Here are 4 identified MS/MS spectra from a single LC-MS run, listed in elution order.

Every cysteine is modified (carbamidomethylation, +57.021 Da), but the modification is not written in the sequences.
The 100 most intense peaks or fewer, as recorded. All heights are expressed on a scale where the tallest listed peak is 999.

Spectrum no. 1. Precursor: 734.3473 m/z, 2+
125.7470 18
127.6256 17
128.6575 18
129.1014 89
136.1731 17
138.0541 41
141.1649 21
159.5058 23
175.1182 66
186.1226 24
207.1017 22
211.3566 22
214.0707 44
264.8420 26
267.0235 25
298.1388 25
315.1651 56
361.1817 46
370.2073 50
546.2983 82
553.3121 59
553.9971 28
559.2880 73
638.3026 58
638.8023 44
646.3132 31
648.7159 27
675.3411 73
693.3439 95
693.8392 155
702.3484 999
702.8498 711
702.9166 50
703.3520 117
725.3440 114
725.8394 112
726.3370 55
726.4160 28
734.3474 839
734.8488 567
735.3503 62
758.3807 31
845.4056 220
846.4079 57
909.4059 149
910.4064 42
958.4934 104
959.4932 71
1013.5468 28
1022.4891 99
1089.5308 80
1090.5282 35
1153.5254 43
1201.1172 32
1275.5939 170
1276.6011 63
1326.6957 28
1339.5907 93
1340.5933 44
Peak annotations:
* 175.12 = y1
* 361.18 = y3
* 546.30 = y5
* 675.34 = y6
* 909.41 = y8
* 1022.49 = y9
* 1153.53 = y10
* 1339.59 = y12
* 186.12 = b2
* 315.17 = b3
* 559.29 = b5
* 758.38 = y7-CH4SO
* 845.41 = y8-CH4SO
* 958.49 = y9-CH4SO
* 1089.53 = y10-CH4SO
* 1275.59 = y12-CH4SO
* 298.14 = b3-NH3
* 702.35 = precursor-CH4SO++
* 725.34 = precursor-H2O++
* 734.35 = precursor++
* 702.85 = precursor-CH4SO++ M+1
* 703.35 = precursor-CH4SO++ M+2
* 725.84 = precursor-H2O++ M+1
* 726.34 = precursor-H2O++ M+2
* 734.85 = precursor++ M+1
* 735.35 = precursor++ M+2
* 846.41 = y8-CH4SO M+1
* 910.41 = y8 M+1
* 959.49 = y9-CH4SO M+1
* 1090.53 = y10-CH4SO M+1
* 1276.60 = y12-CH4SO M+1
* 1340.59 = y12 M+1
Peptide matches: {"KGEMLSM(ox)EGKGER": "almost certain"}
Mods: oxidation on M7 | Error: -3.9 ppm | Bond coverage: 9 of 12 | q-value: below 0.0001 | Species: Flavobacterium johnsoniae | Precursor neutral mass: 1466.680 Da

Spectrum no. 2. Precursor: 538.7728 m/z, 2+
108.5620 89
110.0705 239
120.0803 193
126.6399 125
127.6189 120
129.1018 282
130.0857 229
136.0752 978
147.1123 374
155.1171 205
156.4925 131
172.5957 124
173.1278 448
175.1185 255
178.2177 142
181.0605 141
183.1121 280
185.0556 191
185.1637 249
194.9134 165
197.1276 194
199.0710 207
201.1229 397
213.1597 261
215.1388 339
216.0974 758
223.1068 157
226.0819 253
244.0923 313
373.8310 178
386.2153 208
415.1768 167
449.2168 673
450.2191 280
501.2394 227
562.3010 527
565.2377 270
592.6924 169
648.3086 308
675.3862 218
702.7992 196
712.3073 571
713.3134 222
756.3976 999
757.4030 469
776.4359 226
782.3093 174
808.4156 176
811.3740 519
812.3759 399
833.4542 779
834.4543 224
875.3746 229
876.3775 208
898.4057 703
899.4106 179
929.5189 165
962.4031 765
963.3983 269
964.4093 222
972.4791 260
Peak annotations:
* 147.11 = y1
* 449.22 = y4
* 562.30 = y5
* 675.39 = y6
* 776.44 = y7
* 833.45 = y8
* 244.09 = b2
* 129.10 = y1-H2O
* 130.09 = y1-NH3
* 226.08 = b2-H2O
* 216.10 = a2
* 450.22 = y4 M+1
* 834.45 = y8 M+1
Peptide matches: {"NEGTLIGNMK": "almost certain"}
Mods: none | Error: -2.0 ppm | Bond coverage: 6 of 9 | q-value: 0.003 | Species: Flavobacterium johnsoniae | Precursor neutral mass: 1075.531 Da

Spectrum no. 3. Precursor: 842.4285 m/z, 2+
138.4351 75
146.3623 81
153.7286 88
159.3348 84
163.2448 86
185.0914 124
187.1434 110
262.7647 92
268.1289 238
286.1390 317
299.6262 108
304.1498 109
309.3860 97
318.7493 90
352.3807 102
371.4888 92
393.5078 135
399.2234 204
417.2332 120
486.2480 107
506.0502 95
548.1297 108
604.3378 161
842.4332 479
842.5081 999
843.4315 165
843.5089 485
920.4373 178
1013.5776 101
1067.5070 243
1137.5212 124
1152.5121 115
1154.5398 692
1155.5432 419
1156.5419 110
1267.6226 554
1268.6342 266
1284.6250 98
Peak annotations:
* 604.34 = y5
* 920.44 = y8
* 1067.51 = y9
* 1154.54 = y10
* 1267.62 = y11
* 304.15 = b3
* 417.23 = b4
* 1137.52 = y10-NH3
* 185.09 = b2-H2O
* 286.14 = b3-H2O
* 399.22 = b4-H2O
* 842.43 = precursor++
* 1155.54 = y10 M+1
* 1156.54 = y10 M+2
* 1268.63 = y11 M+1
Peptide matches: {"TTTIISFSNDETARK": "highly likely"}
Mods: none | Error: -3.0 ppm | Bond coverage: 6 of 14 | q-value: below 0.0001 | Species: Flavobacterium johnsoniae | Precursor neutral mass: 1682.842 Da

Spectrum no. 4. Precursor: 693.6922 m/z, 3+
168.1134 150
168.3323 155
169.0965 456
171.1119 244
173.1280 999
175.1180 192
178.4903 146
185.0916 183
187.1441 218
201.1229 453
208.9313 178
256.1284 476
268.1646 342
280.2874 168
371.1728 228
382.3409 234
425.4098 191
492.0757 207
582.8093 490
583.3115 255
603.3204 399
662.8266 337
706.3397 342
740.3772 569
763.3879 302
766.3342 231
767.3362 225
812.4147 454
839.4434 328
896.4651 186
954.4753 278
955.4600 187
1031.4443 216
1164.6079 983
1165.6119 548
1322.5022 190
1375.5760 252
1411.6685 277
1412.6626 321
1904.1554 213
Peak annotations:
* 175.12 = y1
* 603.32 = y6
* 740.38 = y7
* 839.44 = y8
* 954.48 = y9
* 1164.61 = y11
* 582.81 = y11++
* 662.83 = y12++
* 1411.67 = y13
* 706.34 = y13++
* 812.41 = y15++
* 896.47 = y17++
* 201.12 = b2
* 173.13 = a2
* 169.10 = internal PA
* 171.11 = internal AV
* 185.09 = internal SP
* 256.13 = internal SPA
* 268.16 = internal PAV
* 371.17 = internal CPL
* 583.31 = y11++ M+1
* 1165.61 = y11 M+1
* 1412.66 = y13 M+1
Peptide matches: {"SISPAVLSCPLDVHSGNVAR": "almost certain"}
Mods: only the fixed ones | Error: -1.5 ppm | Bond coverage: 11 of 19 | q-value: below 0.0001 | Species: Flavobacterium johnsoniae | Precursor neutral mass: 2078.055 Da

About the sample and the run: This one is from Flavobacterium johnsoniae UW101. Sample details: strain: UW101; extract: SDS-PAGE gel bands, trypsin digest. The sample was digested using trypsin. The data come from Orbitrap Fusion Lumos.